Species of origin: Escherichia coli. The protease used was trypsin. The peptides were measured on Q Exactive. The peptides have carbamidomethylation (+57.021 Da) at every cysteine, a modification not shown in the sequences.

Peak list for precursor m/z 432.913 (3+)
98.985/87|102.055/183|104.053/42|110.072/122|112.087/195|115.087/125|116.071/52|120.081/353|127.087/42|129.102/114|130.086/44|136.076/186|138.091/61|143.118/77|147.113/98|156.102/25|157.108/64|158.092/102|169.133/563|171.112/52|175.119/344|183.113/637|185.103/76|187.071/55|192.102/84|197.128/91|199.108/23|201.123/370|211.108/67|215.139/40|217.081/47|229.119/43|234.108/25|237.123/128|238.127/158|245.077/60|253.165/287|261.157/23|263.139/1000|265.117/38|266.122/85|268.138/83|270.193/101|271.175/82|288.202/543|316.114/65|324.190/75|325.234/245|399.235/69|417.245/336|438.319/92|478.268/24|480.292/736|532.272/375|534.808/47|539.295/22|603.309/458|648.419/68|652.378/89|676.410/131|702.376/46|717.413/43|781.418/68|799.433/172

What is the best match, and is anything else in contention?
EVLRPVADELR [secure]

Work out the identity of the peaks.
102.06: a1, 112.09: R-NH3 immonium, 143.12: int. VA-CO, 157.11: y1-H2O, 158.09: y1-NH3, 169.13: int. PV-CO, 171.11: int. VA, 175.12: y1, 187.07: int. AD, 197.13: int. PV, 201.12: a2, 211.11: b2-H2O, 217.08: int. DE-CO, 229.12: b2, 245.08: int. DE, 270.19: y2-H2O, 271.18: y2-NH3, 288.20: y2, 316.11: int. ADE, 324.19: b3-H2O, 399.24: y3-H2O, 417.25: y3, 478.27: y8(2+), 480.29: b4-H2O, 532.27: y4, 534.81: y9(2+), 603.31: y5, 676.41: b6-H2O, 702.38: y6, 781.42: y7-H2O, 799.43: y7

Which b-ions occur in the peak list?
b2.